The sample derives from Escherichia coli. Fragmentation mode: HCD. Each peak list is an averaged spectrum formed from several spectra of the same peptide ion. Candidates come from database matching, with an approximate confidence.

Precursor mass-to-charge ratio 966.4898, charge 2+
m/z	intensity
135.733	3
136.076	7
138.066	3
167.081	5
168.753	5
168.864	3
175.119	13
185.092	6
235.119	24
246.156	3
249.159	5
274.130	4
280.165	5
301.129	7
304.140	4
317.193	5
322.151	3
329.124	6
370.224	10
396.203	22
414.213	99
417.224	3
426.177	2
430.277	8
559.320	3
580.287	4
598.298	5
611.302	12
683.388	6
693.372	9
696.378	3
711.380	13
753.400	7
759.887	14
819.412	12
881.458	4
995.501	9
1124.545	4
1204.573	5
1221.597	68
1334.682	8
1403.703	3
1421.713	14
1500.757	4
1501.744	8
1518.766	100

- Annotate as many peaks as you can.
  imm(Y) (136.08), PS-H2O internal (167.08), y1 (175.12), PS internal (185.09), HP internal (235.12), y2 (246.16), a2 (249.16), YH internal (301.13), HPS-H2O internal (304.14), y3 (317.19), HPS internal (322.15), b3-H2O (396.20), b3 (414.21), y4 (430.28), y5 (559.32), b5-H2O (580.29), b5 (598.30), y11^2 (611.30), a6 (683.39), b6-H2O (693.37), y6 (696.38), b6 (711.38), y7 (753.40), y14^2 (759.89), y15-H2O^2 (819.41), y8 (881.46), y9 (995.50), y10 (1124.55), y11-NH3 (1204.57), y11 (1221.60), y12 (1334.68), y13-H2O (1403.70), y13 (1421.71), y14-H2O (1500.76), y14-NH3 (1501.74), y14 (1518.77)

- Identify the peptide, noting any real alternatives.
  LYHPSLPENQGHEIAAR 0.99

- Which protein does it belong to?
  Cystathionine gamma-synthase (metB, P00935), residues 275 to 291.

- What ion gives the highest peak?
  The peak at m/z 1518.766 belongs to y14, i.e. the last 14 residues (PSLPENQGHEIAAR), charge 1+.

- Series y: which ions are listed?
  y1, y2, y3, y4, y5, y6, y7, y8, y9, y10, y11, y12, y13 and y14.

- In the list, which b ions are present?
  b3, b5 and b6.